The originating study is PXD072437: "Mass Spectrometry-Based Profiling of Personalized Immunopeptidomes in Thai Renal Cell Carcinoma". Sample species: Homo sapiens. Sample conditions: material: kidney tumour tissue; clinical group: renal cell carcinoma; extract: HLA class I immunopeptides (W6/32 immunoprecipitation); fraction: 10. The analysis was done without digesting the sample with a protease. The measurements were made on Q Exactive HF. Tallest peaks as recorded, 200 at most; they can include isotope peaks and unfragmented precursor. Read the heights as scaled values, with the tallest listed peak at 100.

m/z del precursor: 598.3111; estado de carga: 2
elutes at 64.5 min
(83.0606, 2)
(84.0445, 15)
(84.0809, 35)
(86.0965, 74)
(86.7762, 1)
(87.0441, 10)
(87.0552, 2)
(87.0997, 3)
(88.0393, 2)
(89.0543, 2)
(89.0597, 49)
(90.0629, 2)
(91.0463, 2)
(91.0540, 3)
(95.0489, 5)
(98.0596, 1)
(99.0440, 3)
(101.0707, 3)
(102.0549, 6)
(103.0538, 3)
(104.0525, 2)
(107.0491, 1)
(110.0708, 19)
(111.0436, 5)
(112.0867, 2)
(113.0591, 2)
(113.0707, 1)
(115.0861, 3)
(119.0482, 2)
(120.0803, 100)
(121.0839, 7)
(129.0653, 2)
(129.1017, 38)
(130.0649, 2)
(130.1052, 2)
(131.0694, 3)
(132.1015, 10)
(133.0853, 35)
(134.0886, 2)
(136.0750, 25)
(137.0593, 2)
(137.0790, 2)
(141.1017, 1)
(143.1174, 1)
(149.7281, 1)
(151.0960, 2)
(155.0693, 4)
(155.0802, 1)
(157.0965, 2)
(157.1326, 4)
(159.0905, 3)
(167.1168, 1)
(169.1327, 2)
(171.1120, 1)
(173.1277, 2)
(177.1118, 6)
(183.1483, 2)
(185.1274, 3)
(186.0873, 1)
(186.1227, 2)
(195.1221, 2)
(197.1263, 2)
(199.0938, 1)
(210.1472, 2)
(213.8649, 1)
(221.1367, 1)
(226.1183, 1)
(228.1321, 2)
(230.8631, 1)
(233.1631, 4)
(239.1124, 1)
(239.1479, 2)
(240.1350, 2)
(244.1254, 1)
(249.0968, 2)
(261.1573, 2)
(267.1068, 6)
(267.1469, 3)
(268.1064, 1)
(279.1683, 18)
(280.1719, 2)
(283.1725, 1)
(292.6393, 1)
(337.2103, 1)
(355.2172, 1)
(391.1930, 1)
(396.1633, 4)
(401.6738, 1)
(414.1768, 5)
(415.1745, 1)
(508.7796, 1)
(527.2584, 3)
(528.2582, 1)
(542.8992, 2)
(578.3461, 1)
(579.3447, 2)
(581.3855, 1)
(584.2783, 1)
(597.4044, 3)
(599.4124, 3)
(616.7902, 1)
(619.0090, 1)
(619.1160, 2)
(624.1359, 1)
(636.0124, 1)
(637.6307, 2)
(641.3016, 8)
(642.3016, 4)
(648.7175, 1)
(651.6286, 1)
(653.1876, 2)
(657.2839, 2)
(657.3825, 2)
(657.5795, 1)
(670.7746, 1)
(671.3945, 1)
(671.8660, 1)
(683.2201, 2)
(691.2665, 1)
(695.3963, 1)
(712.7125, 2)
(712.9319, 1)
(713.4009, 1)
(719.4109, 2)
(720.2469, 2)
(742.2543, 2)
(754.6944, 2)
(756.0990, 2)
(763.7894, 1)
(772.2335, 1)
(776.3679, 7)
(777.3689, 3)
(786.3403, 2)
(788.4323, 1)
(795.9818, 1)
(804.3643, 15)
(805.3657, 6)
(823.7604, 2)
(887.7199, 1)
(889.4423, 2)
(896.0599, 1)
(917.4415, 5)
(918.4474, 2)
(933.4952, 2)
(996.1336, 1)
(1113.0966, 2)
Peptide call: HEFIGGYIFL (confidence 99%)
Modifications: none | Elemental formula: C60H82N12O14 | Monoisotopic mass: 1194.6073 Da | Precursor mass error: +0.3 ppm | Explained intensity: 50% | Source protein: Fermitin family homolog 2 (FERMT2, Q96AC1) | Order taken from the database: H1-E2
What each peak is: 120.0803 -> F immonium; 86.0965 -> L/I immonium; 136.0750 -> Y immonium; 110.0708 -> H immonium; 279.1683 -> y_2; 804.3643 -> b_7; 84.0445 -> E-18 immonium; 132.1015 -> y_1; 641.3016 -> b_6; 776.3679 -> a_7; 121.0839 -> F immonium isotope; 267.1068 -> b_2; 805.3657 -> b_7 isotope; 102.0549 -> E immonium; 917.4415 -> b_8; 414.1768 -> b_3; 642.3016 -> b_6 isotope; 396.1633 -> b_3-18; 527.2584 -> b_4; 777.3689 -> a_7 isotope; 137.0790 -> Y immonium isotope; 889.4423 -> a_8; 228.1321 -> internal-IGG; 249.0968 -> b_2-18; 280.1719 -> y_2 isotope; 261.1573 -> y_2-18; 918.4474 -> b_8 isotope; 528.2582 -> b_4 isotope; 143.1174 -> internal-IG-28; 171.1120 -> internal-IG; 415.1745 -> b_3 isotope; 239.1124 -> a_2; 584.2783 -> b_5; 268.1064 -> b_2 isotope; 391.1930 -> internal-IGGY; 292.6393 -> b_5^2+